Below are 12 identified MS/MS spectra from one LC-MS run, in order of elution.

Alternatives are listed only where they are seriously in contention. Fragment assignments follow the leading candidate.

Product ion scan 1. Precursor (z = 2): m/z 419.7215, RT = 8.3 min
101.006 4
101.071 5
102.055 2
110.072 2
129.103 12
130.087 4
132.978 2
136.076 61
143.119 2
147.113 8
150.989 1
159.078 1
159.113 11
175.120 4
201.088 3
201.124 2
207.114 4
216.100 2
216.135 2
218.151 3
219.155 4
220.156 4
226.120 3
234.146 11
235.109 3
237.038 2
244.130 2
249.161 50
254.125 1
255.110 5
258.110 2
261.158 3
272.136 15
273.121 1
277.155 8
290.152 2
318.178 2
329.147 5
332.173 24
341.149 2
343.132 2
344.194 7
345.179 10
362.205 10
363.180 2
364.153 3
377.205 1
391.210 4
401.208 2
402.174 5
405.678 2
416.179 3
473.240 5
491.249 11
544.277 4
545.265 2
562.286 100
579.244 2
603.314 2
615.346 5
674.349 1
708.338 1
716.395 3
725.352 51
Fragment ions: y5 at 562.286, imm Y at 136.076, y6 at 725.352, a2 at 249.161, y1-H2O at 129.103, y4 at 491.249, y2 at 234.146, y3-NH3 at 345.179, y3 at 362.205, y1 at 147.113, b2 at 277.155, y3-H2O at 344.194, int AEQ at 329.147, y4-H2O at 473.240, imm Q at 101.071, int YA-CO at 207.114, y5-H2O at 544.277, y1-NH3 at 130.087, int AEQS at 416.179, int YA at 235.109, int AE at 201.088, int YAE at 364.153, int QS at 216.100, y5-NH3 at 545.265, y2-H2O at 216.135, y6++ at 363.180, int EQ at 258.110, imm E at 102.055
Best hit: LYAEQSK (near certain)
Calculated monoisotopic mass: 837.4232 Da | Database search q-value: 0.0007 | Neutral mass: 837.428 Da

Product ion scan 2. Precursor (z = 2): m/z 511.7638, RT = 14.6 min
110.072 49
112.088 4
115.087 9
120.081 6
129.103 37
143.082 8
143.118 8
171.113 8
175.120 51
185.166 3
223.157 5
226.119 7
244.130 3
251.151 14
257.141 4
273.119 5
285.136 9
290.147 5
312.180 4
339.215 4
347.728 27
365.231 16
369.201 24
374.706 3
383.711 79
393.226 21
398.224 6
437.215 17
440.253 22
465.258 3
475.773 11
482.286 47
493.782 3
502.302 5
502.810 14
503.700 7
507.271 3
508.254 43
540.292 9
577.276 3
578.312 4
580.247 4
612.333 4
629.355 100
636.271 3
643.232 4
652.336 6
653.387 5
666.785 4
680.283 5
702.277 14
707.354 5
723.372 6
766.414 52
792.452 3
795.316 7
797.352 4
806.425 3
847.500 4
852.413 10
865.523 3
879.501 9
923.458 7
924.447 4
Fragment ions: y1-H2O at 129.103, y8 at 852.413, a2 at 143.118, b2 at 171.113, y9 at 923.458, y7 at 723.372, imm F at 120.081, y6 at 652.336, y2-H2O at 244.130
Best hit: VAEATAAFDK (very likely)
Calculated monoisotopic mass: 1021.5080 Da | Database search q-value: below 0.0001 | Neutral mass: 1021.513 Da
Apparently also in the isolation window: AALHFLGHR (2+), giving b2 at 143.082, y1 at 175.120, y2 at 312.180, y3 at 369.201, b4 at 393.226, y4 at 482.286, y5 at 629.355, y6 at 766.414, y7 at 879.501

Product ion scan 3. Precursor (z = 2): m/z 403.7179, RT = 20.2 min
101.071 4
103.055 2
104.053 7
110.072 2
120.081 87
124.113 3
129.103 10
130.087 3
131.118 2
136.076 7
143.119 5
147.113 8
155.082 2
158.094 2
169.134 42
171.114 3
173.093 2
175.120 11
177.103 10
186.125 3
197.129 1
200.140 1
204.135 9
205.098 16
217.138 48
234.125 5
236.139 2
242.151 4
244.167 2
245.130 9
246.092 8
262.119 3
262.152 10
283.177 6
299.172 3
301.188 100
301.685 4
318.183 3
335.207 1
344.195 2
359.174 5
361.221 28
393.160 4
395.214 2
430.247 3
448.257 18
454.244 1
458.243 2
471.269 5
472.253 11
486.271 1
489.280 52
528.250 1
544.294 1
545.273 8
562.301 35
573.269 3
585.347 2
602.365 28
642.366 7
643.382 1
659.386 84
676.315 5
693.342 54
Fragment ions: y3 at 301.188, imm F at 120.081, y6 at 693.342, a2 at 217.138, y5 at 562.301, y4 at 448.257, y1-H2O at 129.103, y2 at 204.135, b2 at 245.130, y1 at 147.113, int MN at 246.092, y5-NH3 at 545.273, imm M at 104.053, y3-H2O at 283.177, b3 at 359.174, y6-NH3 at 676.315, int NF-CO at 234.125, int MNF at 393.160, int NF at 262.119, y4-H2O at 430.247, y1-NH3 at 130.087, y2-H2O at 186.125, int PG at 155.082
Best hit: IMNFPGK (near certain)
Calculated monoisotopic mass: 805.4156 Da | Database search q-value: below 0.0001 | Neutral mass: 805.421 Da
Apparently also in the isolation window: FGLQVSR (2+), giving y1 at 175.120, b2 at 205.098, y2 at 262.152, b3 at 318.183, y3 at 361.221, y4 at 489.280, y5 at 602.365, y6 at 659.386

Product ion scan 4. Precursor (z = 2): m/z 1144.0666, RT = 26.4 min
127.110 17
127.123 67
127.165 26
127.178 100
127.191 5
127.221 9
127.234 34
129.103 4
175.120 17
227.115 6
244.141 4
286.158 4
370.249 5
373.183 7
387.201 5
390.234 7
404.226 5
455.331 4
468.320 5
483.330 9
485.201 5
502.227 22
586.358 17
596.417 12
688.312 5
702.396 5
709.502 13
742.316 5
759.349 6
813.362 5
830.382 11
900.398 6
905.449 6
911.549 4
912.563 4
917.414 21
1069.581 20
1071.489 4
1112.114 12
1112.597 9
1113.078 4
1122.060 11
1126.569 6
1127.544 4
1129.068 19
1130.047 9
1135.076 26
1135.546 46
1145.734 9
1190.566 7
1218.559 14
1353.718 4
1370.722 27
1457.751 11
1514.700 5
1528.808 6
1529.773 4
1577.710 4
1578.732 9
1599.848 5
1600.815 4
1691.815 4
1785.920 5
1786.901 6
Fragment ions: precursor-NH3++ at 1135.546, y14 at 1370.722, precursor-H2O++ at 1135.076, b4 at 502.227, b8 at 917.414, y11 at 1069.581, y1 at 175.120, b11 at 1218.559, y15 at 1457.751, b7 at 830.382, a11 at 1190.566, b3 at 373.183, b6 at 759.349, y16 at 1528.808, b8-NH3 at 900.398, b2-NH3 at 227.115, y4 at 404.226, y18 at 1785.920, y7 at 702.396, b4-NH3 at 485.201, y17 at 1599.848, y4-NH3 at 387.201, b5 at 688.312, b6-NH3 at 742.316, b7-NH3 at 813.362, b14 at 1514.700, b2 at 244.141, b10 at 1071.489
Best hit: SREEWAASPGFPAQAAQVTGAR (near certain)
Calculated monoisotopic mass: 2286.1141 Da | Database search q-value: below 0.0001 | Neutral mass: 2286.119 Da
Apparently also in the isolation window: KAAVILISDGEANVGM[Oxidation]DPVTAAK (2+), giving b4 at 370.249, y4 at 390.234, b5 at 483.330, y6 at 586.358, b6 at 596.417, b7 at 709.502, y9 at 905.449, y16 at 1577.710

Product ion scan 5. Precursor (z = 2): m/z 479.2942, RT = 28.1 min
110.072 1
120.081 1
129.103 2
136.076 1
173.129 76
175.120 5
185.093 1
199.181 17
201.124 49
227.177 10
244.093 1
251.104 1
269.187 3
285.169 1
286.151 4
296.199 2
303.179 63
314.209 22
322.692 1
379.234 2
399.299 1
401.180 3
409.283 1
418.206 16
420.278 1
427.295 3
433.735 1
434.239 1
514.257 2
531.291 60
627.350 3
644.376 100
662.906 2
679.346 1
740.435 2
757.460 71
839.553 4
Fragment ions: y5 at 644.376, a2 at 173.129, y6 at 757.460, y2 at 303.179, y4 at 531.291, b2 at 201.124, b3 at 314.209, int LI-CO at 199.181, y3 at 418.206, int LI at 227.177, y1 at 175.120, y2-NH3 at 286.151, b4 at 427.295, y3-NH3 at 401.180, y5-NH3 at 627.350, b3-H2O at 296.199, y6++ at 379.234, y6-NH3 at 740.435, b4-H2O at 409.283, y2-H2O at 285.169, a4 at 399.299, y5++ at 322.692, int DQ at 244.093
Best hit: SLILLDQR (near certain)
Calculated monoisotopic mass: 956.5655 Da | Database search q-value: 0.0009 | Neutral mass: 956.574 Da

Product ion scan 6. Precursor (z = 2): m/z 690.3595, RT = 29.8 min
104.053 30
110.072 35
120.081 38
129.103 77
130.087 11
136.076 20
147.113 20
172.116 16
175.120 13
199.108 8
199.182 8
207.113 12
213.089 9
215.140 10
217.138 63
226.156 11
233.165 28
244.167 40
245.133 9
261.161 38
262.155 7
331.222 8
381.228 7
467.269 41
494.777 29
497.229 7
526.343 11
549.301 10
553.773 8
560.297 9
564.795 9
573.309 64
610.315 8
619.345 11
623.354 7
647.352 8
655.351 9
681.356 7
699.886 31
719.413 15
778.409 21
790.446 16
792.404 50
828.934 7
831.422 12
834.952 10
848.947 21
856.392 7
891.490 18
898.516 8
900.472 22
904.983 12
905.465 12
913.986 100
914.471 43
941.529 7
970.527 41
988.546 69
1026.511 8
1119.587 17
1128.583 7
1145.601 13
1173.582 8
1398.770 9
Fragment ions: y10++ at 573.309, y8++ at 467.269, imm F at 120.081, imm Y at 136.076, y1 at 175.120, y10 at 1145.601, a2 at 207.113, y10-NH3++ at 564.795, y2 at 331.222, precursor-H2O++ at 681.356, y10-NH3 at 1128.583
Best hit: AYPDLAAAFERR (very likely)
Calculated monoisotopic mass: 1378.6993 Da | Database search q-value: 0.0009 | Neutral mass: 1378.704 Da
Apparently also in the isolation window: MLGIDRGPEGFFKELHPK (3+), giving y1 at 147.113, y2 at 244.167, b2 at 245.133, y3 at 381.228, y5 at 623.354, y7 at 898.516, b10 at 1026.511, b11 at 1173.582

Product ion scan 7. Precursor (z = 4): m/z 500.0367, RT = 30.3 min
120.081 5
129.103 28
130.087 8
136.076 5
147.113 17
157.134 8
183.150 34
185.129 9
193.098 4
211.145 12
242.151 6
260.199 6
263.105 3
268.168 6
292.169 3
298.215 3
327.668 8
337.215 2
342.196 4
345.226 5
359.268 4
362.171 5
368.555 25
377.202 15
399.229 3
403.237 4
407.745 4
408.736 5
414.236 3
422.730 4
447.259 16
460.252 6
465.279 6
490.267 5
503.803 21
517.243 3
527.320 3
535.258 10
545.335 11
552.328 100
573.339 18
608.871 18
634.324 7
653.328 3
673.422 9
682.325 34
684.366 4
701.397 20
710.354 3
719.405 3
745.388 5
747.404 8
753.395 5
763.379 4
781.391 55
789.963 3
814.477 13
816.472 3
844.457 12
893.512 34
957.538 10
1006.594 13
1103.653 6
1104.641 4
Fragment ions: y10++ at 552.328, b7 at 781.391, y8 at 893.512, b6 at 682.325, int LP-CO at 183.150, y1-H2O at 129.103, y10+++ at 368.555, y9++ at 503.803, y11++ at 608.871, y1 at 147.113, y8++ at 447.259, y9 at 1006.594, int LP at 211.145, y5 at 545.335, b5 at 535.258, y6 at 673.422, y1-NH3 at 130.087, y10 at 1103.653, int PLG at 268.168, y2 at 260.199, imm F at 120.081, a7 at 753.395, int KDFV at 490.267, imm Y at 136.076, int DFV at 362.171, b7-H2O at 763.379, y3 at 359.268, int DF at 263.105, int YK at 292.169, b5-H2O at 517.243, y5-H2O at 527.320, int KGEV at 414.236, y6++ at 337.215
Best hit: AGYKDFVLPLGYKGEVIK (near certain)
Calculated monoisotopic mass: 1996.1033 Da | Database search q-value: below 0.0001 | Neutral mass: 1996.118 Da
Apparently also in the isolation window: ALLQIDGLR (2+), giving b2 at 185.129, b3 at 298.215, y3 at 345.226, y4 at 460.252, y5 at 573.339, y6 at 701.397, y7 at 814.477

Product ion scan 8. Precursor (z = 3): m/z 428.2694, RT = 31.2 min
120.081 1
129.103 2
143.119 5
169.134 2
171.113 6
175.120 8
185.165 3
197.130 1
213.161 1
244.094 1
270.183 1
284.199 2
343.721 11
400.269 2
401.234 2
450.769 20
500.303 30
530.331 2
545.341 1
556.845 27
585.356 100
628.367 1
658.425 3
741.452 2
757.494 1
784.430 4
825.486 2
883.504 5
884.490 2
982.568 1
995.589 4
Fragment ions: y10++ at 585.356, y8++ at 500.303, y9++ at 556.845, y7++ at 450.769, y5++ at 343.721, y1 at 175.120, b2 at 171.113, y7-NH3 at 883.504, a2 at 143.119, y6-NH3 at 784.430, int LV-CO at 185.165, y6++ at 401.234, y4 at 530.331, b3 at 284.199, int LV at 213.161, int GLV at 270.183, y8-NH3 at 982.568
Best hit: LGLVVDRLLER (near certain)
Calculated monoisotopic mass: 1281.7769 Da | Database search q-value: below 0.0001 | Neutral mass: 1281.786 Da

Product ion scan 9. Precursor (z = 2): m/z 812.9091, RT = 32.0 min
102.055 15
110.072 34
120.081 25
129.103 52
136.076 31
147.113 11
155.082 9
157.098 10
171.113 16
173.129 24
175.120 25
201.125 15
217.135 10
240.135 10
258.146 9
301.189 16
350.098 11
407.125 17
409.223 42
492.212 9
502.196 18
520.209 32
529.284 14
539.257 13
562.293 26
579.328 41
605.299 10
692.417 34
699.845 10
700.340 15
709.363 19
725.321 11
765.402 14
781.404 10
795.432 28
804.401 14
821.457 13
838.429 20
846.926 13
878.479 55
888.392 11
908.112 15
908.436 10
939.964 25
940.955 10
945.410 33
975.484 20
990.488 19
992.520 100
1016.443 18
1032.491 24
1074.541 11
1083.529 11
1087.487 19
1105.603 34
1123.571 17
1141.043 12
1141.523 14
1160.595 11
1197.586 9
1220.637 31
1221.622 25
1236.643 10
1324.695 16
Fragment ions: y9 at 992.520, y8 at 878.479, y3 at 409.223, y5 at 579.328, y6 at 692.417, y10 at 1105.603, b5 at 520.209, y11 at 1220.637, y5-NH3 at 562.293, imm F at 120.081, y1 at 175.120, int IS-CO at 173.129, y9-NH3 at 975.484, b5-H2O at 502.196, int GSM[Oxidation]D at 407.125, b2 at 171.113, int IS at 201.125, imm E at 102.055, precursor-NH3++ at 804.401, y7 at 821.457, b3-H2O at 240.135, b3 at 258.146, a5 at 492.212
Best hit: IGSM[Oxidation]DINGELGISFR (near certain)
Calculated monoisotopic mass: 1623.7927 Da | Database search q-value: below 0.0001 | Neutral mass: 1623.804 Da
Apparently also in the isolation window: VGAGPFPTELDDATGEYLQQKGHEFGATTGR (4+), giving b2 at 157.098, b6 at 529.284, y7 at 709.363, y10 at 1032.491, y11 at 1160.595

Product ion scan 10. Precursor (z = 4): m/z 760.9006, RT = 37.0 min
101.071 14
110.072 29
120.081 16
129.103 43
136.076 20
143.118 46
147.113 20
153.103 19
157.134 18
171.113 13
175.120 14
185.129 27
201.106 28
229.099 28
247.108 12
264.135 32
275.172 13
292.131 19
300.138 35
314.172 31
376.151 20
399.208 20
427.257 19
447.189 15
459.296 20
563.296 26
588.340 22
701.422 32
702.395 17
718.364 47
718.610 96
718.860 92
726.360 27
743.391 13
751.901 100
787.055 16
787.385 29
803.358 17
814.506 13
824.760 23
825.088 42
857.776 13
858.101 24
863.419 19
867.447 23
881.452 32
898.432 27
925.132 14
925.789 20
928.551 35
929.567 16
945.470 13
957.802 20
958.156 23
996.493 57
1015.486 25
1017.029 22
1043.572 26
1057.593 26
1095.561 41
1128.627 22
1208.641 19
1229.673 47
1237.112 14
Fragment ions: y14++ at 718.364, a2 at 143.118, b11 at 1095.561, imm H at 110.072, y7 at 726.360, y19++ at 1017.029, y8++ at 399.208, imm Y at 136.076, b2-H2O at 153.103, b12 at 1208.641, imm Q at 101.071, y1 at 175.120, b2 at 171.113
Best hit: VAASHKDADISLIQRAYVYAAAGHAGQTR (very likely)
Calculated monoisotopic mass: 3039.5639 Da | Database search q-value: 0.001 | Neutral mass: 3039.573 Da

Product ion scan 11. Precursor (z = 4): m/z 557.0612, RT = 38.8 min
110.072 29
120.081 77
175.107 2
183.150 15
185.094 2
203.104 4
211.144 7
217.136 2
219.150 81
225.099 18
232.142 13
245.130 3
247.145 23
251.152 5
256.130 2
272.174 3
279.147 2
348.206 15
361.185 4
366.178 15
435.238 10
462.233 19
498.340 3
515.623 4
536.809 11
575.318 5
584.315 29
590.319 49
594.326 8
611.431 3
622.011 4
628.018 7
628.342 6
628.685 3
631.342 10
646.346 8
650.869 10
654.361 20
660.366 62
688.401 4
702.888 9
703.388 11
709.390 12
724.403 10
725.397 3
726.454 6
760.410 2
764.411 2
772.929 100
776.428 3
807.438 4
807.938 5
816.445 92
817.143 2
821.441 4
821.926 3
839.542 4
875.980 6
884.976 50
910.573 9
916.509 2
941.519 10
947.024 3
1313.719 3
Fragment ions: y13++ at 772.929, y14++ at 816.445, a2 at 219.150, imm F at 120.081, y17+++ at 660.366, y15++ at 884.976, y15+++ at 590.319, imm H at 110.072, b2 at 247.145, y4 at 462.233, int HS at 225.099, int PLH at 348.206, int PL-CO at 183.150, y2 at 232.142, y18+++ at 709.390, y9++ at 536.809, y11++ at 650.869, int PLHS at 435.238, y12++ at 724.403, y16++ at 941.519, y10++ at 594.326, int PL at 211.144, y16+++ at 628.018, int LH at 251.152, y14-NH3++ at 807.938, y5 at 575.318, y14-H2O++ at 807.438, y6 at 688.401, y13+++ at 515.623, y3 at 361.185, int FP at 245.130, y8 at 916.509, int FP-CO at 217.136, int SP at 185.094, y13-NH3++ at 764.411
Best hit: VFPLHSPFIDRVELITEGR (near certain)
Calculated monoisotopic mass: 2224.2004 Da | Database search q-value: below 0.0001 | Neutral mass: 2224.216 Da

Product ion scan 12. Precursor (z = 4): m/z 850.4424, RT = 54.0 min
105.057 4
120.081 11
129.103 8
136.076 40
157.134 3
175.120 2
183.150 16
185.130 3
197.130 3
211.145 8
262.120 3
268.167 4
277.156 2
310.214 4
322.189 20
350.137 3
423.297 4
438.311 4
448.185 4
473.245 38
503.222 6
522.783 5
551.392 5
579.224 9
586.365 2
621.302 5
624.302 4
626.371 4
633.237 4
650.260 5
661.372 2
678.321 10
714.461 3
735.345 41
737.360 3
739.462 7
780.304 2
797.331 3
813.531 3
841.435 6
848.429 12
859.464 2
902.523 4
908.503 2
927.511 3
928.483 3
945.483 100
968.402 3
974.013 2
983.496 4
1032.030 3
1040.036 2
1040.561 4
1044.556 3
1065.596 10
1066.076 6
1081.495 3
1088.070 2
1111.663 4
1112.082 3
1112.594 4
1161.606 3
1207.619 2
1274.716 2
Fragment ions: y9 at 945.483, y7 at 735.345, imm Y at 136.076, y9++ at 473.245, y2 at 322.189, int PI-CO at 183.150, y8 at 848.429, imm F at 120.081, y6 at 678.321, b5 at 579.224, int PI at 211.145, b6 at 650.260, y5 at 621.302, y10++ at 522.783, int PVL at 310.214, int PIG at 268.167, b4 at 448.185, b19++ at 983.496, int KPVL at 438.311, b6-NH3 at 633.237, int PVLL at 423.297, y10 at 1044.556, b10 at 1081.495, int FN at 262.120, int LA-CO at 157.134, b7 at 797.331, b9 at 968.402, int SDF at 350.137, int LA at 185.130, int PV at 197.130, int PVLLY at 586.365, b7-NH3 at 780.304, y11 at 1207.619, b21-NH3++ at 1088.070, int LY at 277.156, y1 at 175.120, b20++ at 1040.036
Best hit: ADFNMAFNGLASTLGMKPVLLYVPIGGPSDFR (near certain)
Calculated monoisotopic mass: 3397.7203 Da | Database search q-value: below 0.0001 | Neutral mass: 3397.740 Da

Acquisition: Organisms in this study: Nitratidesulfovibrio vulgaris str. Hildenborough and Methanococcus maripaludis S2. Sample conditions: material: whole cells; medium: CCMA medium, anaerobic, 37 °C; time: stationary phase. Digestion was done with trypsin. Instrument: Orbitrap Exploris 480, HCD.